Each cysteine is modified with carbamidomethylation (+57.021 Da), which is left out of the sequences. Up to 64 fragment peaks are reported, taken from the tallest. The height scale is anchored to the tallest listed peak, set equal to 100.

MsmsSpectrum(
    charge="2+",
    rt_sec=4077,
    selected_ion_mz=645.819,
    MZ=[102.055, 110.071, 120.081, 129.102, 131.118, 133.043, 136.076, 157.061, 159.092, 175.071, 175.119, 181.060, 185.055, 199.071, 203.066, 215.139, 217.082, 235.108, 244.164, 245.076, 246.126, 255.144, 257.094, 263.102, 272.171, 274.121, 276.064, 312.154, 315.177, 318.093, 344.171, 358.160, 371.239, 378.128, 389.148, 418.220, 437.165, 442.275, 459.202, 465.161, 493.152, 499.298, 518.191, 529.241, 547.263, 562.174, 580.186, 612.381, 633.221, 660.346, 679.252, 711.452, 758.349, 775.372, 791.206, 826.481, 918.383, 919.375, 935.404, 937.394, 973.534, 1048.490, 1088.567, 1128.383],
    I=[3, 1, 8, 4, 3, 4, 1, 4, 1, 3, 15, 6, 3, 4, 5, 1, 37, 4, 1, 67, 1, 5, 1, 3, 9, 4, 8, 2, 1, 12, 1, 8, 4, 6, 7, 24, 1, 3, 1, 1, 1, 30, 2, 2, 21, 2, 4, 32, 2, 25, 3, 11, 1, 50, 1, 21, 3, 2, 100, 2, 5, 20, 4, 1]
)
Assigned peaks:
120.081,F immonium
175.071,a2
175.119,y1
185.055,b2-H2O
203.066,b2
255.144,y2-NH3
272.171,y2
318.093,b3
371.239,y3
378.128,DDF internal
437.165,a4
442.275,y4
465.161,b4
493.152,DDFD internal
499.298,y5
562.174,b5-H2O
580.186,b5
612.381,y6
679.252,b6
711.452,y7
826.481,y8
973.534,y9
1088.567,y10
Candidate: SDDFDVIGAVPR
Confidence: 0.99
Mods: none | Calculated monoisotopic mass: 1289.6252 Da | Intensity explained: 30% | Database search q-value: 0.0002 | Residues the ladder does not order: S1-D2
Apparently also in the isolation window: DEICDIEGWR, 2+, precursor 646.78. Ions: b2 245.076, b3 358.160, y3 418.220, b4 518.191, y4 547.263, b5 633.221, y5 660.346, y6 775.372, y7 935.404, y8 1048.490

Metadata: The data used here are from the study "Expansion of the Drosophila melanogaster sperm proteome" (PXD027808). The analysed material came from Drosophila melanogaster. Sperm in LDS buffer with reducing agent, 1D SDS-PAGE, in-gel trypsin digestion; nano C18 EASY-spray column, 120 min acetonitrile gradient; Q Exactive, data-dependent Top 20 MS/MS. The proteins underwent trypsin digestion. The spectra were recorded on Q Exactive.